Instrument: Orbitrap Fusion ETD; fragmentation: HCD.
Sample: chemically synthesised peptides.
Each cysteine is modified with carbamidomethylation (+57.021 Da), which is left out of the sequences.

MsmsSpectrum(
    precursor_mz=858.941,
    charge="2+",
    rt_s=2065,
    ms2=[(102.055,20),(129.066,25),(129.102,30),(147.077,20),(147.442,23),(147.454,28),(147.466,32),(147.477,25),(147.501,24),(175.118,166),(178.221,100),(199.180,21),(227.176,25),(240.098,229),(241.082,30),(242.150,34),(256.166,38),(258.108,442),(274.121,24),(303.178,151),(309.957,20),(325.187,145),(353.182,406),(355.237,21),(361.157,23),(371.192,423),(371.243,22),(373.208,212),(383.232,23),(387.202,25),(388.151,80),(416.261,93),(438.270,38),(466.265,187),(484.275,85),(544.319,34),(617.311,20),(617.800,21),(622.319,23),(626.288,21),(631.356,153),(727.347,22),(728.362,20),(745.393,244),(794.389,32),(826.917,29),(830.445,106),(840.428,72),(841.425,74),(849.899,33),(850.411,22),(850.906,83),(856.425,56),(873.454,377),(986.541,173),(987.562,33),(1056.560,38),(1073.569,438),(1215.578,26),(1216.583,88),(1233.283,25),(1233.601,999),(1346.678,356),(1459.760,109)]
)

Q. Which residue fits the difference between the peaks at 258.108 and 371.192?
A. The step is 113.084; leucine or isoleucine (L/I) has residue mass 113.084 and matches it.

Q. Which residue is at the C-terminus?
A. Arginine [R].

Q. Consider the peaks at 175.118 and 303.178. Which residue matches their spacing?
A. Spacing 128.060 -> glutamine (Q), residue mass 128.059.

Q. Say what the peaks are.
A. 175.118 = y1, 303.178 = y2, 416.261 = y3, 544.319 = y4, 631.356 = y5, 745.393 = y6, 873.454 = y7, 986.541 = y8, 1073.569 = y9, 1233.601 = y10, 617.311 = y10++, 1346.678 = y11, 1459.760 = y12, 258.108 = b2, 371.192 = b3, 484.275 = b4, 728.362 = y6-NH3, 856.425 = y7-NH3, 1215.578 = y10-H2O, 1216.583 = y10-NH3, 240.098 = b2-H2O, 241.082 = b2-NH3, 353.182 = b3-H2O, 466.265 = b4-H2O, 626.288 = b5-H2O, 102.055 = a1, 199.180 = int(LI-CO), 227.176 = int(LI), 242.150 = int(QL), 274.121 = int(IC), 355.237 = int(QLI), 361.157 = int(ICS), 387.202 = int(LIC)

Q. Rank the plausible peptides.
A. EQLICSLQNSQIQR (very strong)